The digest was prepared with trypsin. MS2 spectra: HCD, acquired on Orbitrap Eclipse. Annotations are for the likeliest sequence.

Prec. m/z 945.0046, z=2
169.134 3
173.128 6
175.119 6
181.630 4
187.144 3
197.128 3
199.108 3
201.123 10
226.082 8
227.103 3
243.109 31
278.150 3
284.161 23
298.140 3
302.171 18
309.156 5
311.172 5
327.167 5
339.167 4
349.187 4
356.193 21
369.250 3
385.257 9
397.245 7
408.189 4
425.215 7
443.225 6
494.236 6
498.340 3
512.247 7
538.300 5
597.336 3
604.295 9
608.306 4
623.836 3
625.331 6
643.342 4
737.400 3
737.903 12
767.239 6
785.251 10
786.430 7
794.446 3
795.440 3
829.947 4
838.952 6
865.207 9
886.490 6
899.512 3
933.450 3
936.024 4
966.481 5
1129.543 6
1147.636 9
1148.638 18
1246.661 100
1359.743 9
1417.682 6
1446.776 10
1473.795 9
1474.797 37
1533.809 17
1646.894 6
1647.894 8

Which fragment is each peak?
y1+ +R = 175.119, y3+ +PL = 385.257, y4+ +L = 498.340, y6+ +C(cam)Q = 786.430, y7+ +I = 899.512, y10+ +PSY = 1246.661, y10++ = 623.836, y11+ +L = 1359.743, y12+ +S = 1446.776, y13+ +S = 1533.809, y14+ +L = 1646.894, b2+ +NQ = 243.109, b3+ +L = 356.193, b4+ +S = 443.225, b6+ +SL = 643.342, b2-NH3+ = 226.082, b3-NH3+ = 339.167, b4-H2O+ = 425.215, b5-H2O+ = 512.247, b6-H2O+ = 625.331, int LS-CO = 173.128, int LS = 201.123, y14+ iso1 = 1647.894

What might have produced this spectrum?
NQLSSLPSYIC(cam)QLPLR
Est. probability: 99%

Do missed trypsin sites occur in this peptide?
Count: 0.

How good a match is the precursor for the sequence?
The mass error is +3.7 ppm, as the calculated m/z is 945.0011.